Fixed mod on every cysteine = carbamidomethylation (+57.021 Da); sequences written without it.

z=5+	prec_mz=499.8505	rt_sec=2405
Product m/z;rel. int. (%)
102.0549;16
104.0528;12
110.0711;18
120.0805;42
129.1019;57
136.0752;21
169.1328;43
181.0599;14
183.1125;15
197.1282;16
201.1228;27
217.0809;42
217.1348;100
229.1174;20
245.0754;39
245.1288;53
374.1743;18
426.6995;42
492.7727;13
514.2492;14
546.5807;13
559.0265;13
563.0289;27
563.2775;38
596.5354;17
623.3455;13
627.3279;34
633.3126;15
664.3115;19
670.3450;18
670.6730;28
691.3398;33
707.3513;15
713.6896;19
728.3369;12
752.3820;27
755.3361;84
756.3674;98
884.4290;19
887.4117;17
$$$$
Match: LDEELKIQAQEDREKGQMPHT
Confidence: 0.90
Other contenders: none
Molecular formula: C104H171N31O38S
Precursor mass error: +1.6 ppm
Matched intensity: 29%
Protein match: Mitochondrial import inner membrane translocase subunit TIM16 (PAM16, Q9Y3D7)
Position in protein: 105-125
Precursor neutral mass: 2494.216 Da
Order not fixed by the main ion series: L1-D2, L5-K6, I7-A9, E11-T21
Fragment matches:
102.0549  y1-H2O
104.0528  M immonium
110.0711  H immonium
201.1228  a2
229.1174  b2
664.3115  y11 2+
670.3450  y17 3+
728.3369  y12 2+
755.3361  y13-NH3 2+
756.3674  y19 3+
884.4290  y15 2+

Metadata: The sample analysed here came from Homo sapiens. Recorded for this sample: extract: whole proteome; method: triplex SILAC (light/medium/heavy), basic reversed-phase fractionation, Q Exactive; silac mix: light lenalidomide 1 uM, medium lenalidomide 10 uM, heavy DMSO; fraction: 13. MS/MS fragmentation: HCD.